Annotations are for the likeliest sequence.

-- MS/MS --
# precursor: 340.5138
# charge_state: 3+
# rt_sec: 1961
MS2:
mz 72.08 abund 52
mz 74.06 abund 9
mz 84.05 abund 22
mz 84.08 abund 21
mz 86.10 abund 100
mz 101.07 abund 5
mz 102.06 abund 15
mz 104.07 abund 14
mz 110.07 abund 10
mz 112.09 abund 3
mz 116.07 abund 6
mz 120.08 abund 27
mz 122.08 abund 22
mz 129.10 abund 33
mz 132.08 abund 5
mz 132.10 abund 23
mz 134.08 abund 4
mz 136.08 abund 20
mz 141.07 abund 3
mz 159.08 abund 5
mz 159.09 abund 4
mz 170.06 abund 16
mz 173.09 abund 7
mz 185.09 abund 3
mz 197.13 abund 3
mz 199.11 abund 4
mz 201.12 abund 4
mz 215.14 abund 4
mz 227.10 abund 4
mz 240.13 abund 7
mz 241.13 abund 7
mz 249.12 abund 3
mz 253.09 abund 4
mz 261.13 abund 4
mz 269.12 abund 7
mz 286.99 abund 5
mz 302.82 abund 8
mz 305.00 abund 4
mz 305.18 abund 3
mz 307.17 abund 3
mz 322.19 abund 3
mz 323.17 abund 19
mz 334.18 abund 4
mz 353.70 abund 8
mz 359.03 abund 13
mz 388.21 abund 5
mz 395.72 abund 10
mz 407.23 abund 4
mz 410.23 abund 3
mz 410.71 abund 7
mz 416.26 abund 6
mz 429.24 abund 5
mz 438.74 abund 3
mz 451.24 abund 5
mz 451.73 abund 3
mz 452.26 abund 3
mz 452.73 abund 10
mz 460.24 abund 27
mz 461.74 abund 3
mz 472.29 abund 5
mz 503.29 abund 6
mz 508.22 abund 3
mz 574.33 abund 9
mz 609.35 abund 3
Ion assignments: 132.10 y_1 | 472.29 y_4 | 609.35 y_5 | 305.18 y_5++ | 353.70 y_6++ | 461.74 y_8++ | 227.10 b_2 | 201.12 y_2-H2O | 388.21 y_7-H2O++ | 452.73 y_8-H2O++ | 199.11 a_2 | 84.05 immonium E-H2O | 86.10 immonium L/I | 102.06 immonium E | 110.07 immonium H | 112.09 immonium R-NH3
Putative IDs:
  PESPHRPSL (confidence 0.99)
Precursor mass error: -0.0 ppm
Explained intensity: 33%
From protein: Phosphatidylinositol 3,4,5-trisphosphate 5-phosphatase 1 (INPP5D, Q92835)
Protein positions: 287-295
Taxon: Homo sapiens
Neutral mass: 1018.520 Da
Order taken from the database: R6-S8

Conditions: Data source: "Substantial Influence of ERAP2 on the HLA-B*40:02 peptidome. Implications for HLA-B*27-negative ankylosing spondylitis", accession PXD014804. organism=Homo sapiens. Sample details: strain: HMy2.C1R transfected with HLA-B*40:02; material: B lymphoblastoid cells; extract: HLA class I-bound peptides (W6/32 immunoaffinity, acid elution). Enzyme field: none; sample not digested. Measured on Q Exactive (HCD).